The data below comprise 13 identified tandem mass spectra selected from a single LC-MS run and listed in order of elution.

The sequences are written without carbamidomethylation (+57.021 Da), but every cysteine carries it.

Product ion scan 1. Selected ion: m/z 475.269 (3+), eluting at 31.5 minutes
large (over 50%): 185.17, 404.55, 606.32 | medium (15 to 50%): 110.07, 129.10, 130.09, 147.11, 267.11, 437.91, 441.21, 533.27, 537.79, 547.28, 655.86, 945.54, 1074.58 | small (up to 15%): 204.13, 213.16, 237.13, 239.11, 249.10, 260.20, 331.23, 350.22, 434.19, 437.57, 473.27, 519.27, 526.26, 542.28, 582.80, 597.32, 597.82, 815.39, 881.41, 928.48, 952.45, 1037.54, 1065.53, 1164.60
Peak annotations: Imm-H 110.07, y1-18 129.10, y1-17 130.09, y1 147.11, a2 185.17, b2 213.16, internal VH 237.13, internal HE-28 239.11, internal HE-18 249.10, y2 260.20, internal HE 267.11, y3 331.23, b3 350.22, y10^3 404.55, y11^3 437.57, y11^3 isotope 437.91, y8^2 473.27, y9^2 537.79, b10^2 582.80, y10-18^2 597.32, y10-17^2 597.82, y10^2 606.32, y11^2 655.86, y8 945.54, y9 1074.58, b10 1164.60
Potential peptides: {"IVHESERLEALK": "99%"}

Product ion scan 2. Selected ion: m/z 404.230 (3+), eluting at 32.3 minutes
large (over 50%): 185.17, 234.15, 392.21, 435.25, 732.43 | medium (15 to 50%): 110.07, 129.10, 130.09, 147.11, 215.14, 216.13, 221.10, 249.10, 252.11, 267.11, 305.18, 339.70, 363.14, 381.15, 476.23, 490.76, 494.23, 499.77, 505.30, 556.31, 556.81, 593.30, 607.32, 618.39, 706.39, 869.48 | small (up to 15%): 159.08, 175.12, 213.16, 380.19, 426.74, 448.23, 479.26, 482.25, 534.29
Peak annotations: Imm-H 110.07, y1-18 129.10, y1-17 130.09, y1 147.11, internal SA 159.08, a2 185.17, b2 213.16, y2-18 216.13, y2 234.15, internal EH-18 249.10, internal HN 252.11, internal EH 267.11, y3 305.18, internal EHN-18 363.14, internal IEH 380.19, internal EHN 381.15, y4 392.21, y8-17^2 426.74, y8^2 435.25, b4 479.26, y9-18^2 490.76, internal IEHN 494.23, y9^2 499.77, y5 505.30, y10^2 556.31, y10^2 isotope 556.81, b5 593.30, y6 618.39, b6 706.39, y7 732.43, y8 869.48
Potential peptides: {"VIEHNLLSASK": "99%"}

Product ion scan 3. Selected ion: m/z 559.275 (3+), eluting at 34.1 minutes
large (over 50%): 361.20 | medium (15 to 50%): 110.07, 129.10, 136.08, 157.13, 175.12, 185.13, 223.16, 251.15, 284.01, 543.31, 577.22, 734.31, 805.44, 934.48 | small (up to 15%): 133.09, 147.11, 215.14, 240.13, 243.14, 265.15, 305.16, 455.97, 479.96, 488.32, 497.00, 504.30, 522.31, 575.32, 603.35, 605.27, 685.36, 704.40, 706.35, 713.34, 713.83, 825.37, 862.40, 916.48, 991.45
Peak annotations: Imm-H 110.07, Imm-Y 136.08, internal LA-28 157.13, y1 175.12, internal LA 185.13, a2 223.16, b2 251.15, y2 361.20, b5-18 504.30, b5 522.31, y4 605.27, b6 685.36, y11^2 713.34, y11^2 isotope 713.83, y5 734.31, y6 862.40, y7 991.45
Potential peptides: {"HLASIYEKEEDWR": "99%"}

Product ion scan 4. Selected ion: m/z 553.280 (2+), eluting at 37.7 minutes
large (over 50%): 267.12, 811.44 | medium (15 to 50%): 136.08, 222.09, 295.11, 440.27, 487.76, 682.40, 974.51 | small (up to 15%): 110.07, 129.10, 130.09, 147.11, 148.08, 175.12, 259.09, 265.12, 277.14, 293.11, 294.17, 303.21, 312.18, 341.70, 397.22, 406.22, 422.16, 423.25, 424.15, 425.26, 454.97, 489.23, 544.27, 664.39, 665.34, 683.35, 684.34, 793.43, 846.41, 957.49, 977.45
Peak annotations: Imm-H 110.07, y1-18 129.10, y1-17 130.09, Imm-Y 136.08, y1 147.11, internal EE 259.09, internal YE-28 265.12, a2 267.12, internal YE 293.11, internal HR 294.17, b2 295.11, y2 303.21, y5^2 341.70, y6-18^2 397.22, y6^2 406.22, internal YEE 422.16, y3-17 423.25, b3 424.15, y3 440.27, y7^2 487.76, parent-18^2 544.27, y5-18 664.39, y5 682.40, y6-18 793.43, y6 811.44, y7-17 957.49, y7 974.51
Potential peptides: {"MYEEIHRK": "99%"}

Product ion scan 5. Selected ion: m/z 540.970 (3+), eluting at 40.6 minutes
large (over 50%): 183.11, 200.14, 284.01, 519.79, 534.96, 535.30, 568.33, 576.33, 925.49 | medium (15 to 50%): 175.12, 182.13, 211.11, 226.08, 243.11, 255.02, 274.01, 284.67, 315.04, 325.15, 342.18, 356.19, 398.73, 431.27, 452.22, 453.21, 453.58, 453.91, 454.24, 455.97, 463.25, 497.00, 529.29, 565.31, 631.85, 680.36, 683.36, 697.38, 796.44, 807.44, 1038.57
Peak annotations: y1 175.12, a2 200.14, b2-17 211.11, internal NQ 243.11, y4^2 284.67, b3-17 325.15, b3 342.18, y6^2 398.73, y3 431.27, b4-18 452.22, b4-17 453.21, y7-18^2 454.24, y7^2 463.25, y8^2 519.79, parent-18^3 534.96, parent-18^3 isotope 535.30, b5-18 565.31, y4 568.33, y9^2 576.33, y10-17^2 631.85, y5 683.36, y11^2 697.38, y6 796.44, b7-18 807.44, y7 925.49, y8 1038.57
Potential peptides: {"QVNQLLELDHQKR": "90%"}

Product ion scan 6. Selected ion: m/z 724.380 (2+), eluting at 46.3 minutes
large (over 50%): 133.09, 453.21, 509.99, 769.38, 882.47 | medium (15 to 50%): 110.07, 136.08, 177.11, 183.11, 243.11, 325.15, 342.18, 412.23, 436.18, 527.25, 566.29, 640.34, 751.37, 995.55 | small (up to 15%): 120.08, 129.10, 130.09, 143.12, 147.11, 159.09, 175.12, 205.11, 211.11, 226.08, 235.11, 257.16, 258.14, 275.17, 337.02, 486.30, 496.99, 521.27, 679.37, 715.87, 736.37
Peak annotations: Imm-H 110.07, y1-18 129.10, y1-17 130.09, y1 147.11, a2 183.11, b2 211.11, internal NQ 243.11, y2-18 257.16, y2-17 258.14, y2 275.17, b3 325.15, internal VNQ 342.18, y3 412.23, b4-17 436.18, b4 453.21, y4 527.25, b5 566.29, y5 640.34, b6 679.37, parent-17^2 715.87, y6-18 751.37, y6 769.38, y7 882.47, y8 995.55
Potential peptides: {"(pyro)-QVNQLLELDHQK": "99%"}

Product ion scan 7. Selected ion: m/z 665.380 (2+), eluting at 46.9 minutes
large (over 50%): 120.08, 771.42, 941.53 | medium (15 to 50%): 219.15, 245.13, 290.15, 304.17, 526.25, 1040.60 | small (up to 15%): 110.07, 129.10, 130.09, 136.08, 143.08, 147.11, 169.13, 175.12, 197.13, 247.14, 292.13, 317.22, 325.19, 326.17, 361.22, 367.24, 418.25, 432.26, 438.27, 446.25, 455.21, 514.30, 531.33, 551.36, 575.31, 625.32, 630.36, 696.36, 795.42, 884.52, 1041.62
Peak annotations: Imm-F 120.08, y1-18 129.10, y1-17 130.09, b2 143.08, y1 147.11, internal PV-28 169.13, internal PV 197.13, internal FV-28 219.15, internal FV 247.14, b3 290.15, internal FVG 304.17, y3 317.22, internal PVE 326.17, internal VGLP 367.24, a5 418.25, b5 446.25, internal PVEE 455.21, internal PVEEA 526.25, y5 575.31, internal PVEEAV 625.32, y7 771.42, y9 941.53, y10 1040.60
Potential peptides: {"AAFVGLPVEEAVK": "90%"}

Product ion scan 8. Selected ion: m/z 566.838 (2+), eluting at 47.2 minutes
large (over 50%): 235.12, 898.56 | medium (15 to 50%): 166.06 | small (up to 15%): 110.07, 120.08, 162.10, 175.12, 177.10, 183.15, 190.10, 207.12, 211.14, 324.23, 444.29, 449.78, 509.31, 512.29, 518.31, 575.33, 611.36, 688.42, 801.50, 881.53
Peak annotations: Imm-H 110.07, y1 175.12, internal PL-28 183.15, a2 207.12, internal PL 211.14, b2 235.12, internal PLI 324.23, y4 444.29, y8^2 449.78, internal PLIMG 512.29, y9^2 518.31, y5 575.33, internal PLIMGV 611.36, y6 688.42, y7 801.50, y8-17 881.53, y8 898.56
Potential peptides: {"PHPLIMGVIR": "99%"}

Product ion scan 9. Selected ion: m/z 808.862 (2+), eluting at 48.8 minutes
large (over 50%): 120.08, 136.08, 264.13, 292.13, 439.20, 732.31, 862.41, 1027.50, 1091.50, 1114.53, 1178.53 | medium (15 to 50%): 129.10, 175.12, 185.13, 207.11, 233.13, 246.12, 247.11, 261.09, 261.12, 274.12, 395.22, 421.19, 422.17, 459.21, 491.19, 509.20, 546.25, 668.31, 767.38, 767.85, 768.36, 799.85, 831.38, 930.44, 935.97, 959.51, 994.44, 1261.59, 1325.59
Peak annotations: Imm-F 120.08, Imm-Y 136.08, y1 175.12, internal PY-28 233.13, internal PY 261.12, a2 264.13, b2-18 274.12, b2 292.13, y3-64 395.22, b3-18 421.19, b3-17 422.17, b3 439.20, y3 459.21, b4-17 509.20, y9^2 546.25, y6-64 668.31, y6 732.31, y7-64 767.38, parent-18^2 799.85, y7 831.38, y8-64 930.44, y8 994.44, y9-64 1027.50, y9 1091.50, y10-64 1114.53, y10 1178.53, y11-64 1261.59, y11 1325.59
Potential peptides: {"QYFSPYVSADM(ox)HR": "99%"}

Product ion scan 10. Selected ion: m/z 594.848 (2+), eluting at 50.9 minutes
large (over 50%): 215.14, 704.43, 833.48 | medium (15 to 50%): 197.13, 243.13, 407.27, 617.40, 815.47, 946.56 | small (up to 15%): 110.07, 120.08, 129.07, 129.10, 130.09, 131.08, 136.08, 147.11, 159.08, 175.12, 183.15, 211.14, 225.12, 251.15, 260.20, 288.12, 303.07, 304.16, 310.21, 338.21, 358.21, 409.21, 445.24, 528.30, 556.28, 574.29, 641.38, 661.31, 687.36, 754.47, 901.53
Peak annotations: Imm-F 120.08, y1-18 129.10, y1-17 130.09, y1 147.11, internal PL-28 183.15, internal PL 211.14, a2 215.14, b2-18 225.12, b2 243.13, y2 260.20, b3-18 338.21, internal PLF 358.21, y3 407.27, internal SPLF 445.24, y5 617.40, y6 704.43, y7-18 815.47, y7 833.48, y8 946.56
Potential peptides: {"EIIESPLFLK": "99%"}

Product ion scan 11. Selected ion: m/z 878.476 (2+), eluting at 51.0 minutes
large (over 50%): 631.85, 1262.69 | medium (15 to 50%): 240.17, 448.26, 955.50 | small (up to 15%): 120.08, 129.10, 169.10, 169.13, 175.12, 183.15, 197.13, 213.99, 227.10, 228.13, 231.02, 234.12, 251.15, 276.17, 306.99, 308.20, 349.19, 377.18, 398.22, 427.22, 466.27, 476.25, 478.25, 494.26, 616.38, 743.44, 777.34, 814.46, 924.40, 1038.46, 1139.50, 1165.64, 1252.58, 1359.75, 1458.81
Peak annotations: internal PA 169.10, internal PV-28 169.13, y1 175.12, internal PV 197.13, b2 227.10, internal PPI 308.20, b4-18 377.18, a5 466.27, b5-18 476.25, y8^2 478.25, b5 494.26, y11^2 631.85, y8 955.50, y10 1165.64, y11 1262.69, y13 1458.81
Potential peptides: {"EPAPVPPIPNEQQLAR": "90%"}

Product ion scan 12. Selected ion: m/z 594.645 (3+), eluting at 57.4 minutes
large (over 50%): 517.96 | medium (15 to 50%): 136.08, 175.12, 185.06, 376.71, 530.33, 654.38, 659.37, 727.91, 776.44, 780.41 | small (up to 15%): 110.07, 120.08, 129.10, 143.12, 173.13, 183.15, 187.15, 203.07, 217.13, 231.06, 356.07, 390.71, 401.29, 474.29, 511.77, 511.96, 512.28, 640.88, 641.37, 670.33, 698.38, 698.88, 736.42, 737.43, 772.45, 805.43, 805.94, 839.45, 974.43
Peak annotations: Imm-H 110.07, Imm-F 120.08, y1 175.12, a2 203.07, b2 231.06, y3 401.29, y12^3 517.96, y4 530.33, y5-18 641.37, y10^2 654.38, y5 659.37, y11^2 727.91, y6 772.45, y12^2 776.44
Potential peptides: {"DDPFIREHIEELLR": "99%"}

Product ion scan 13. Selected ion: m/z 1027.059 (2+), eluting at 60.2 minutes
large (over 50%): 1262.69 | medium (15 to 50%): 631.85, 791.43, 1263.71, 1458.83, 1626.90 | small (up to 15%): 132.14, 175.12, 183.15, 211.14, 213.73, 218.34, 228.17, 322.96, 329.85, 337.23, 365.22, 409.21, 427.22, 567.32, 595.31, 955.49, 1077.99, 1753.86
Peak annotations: y1 175.12, a2 183.15, b2 211.14, internal PAPV 365.22, b4-18 409.21, b4 427.22, a6 567.32, b6 595.31, y11^2 631.85, b8 791.43, y8 955.49, y11 1262.69, y15 1626.90
Potential peptides: {"PLSEPAPVPPIPNEQQLAR": "90%"}

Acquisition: The sample was sourced from Homo sapiens. Fragment ions were generated by HCD.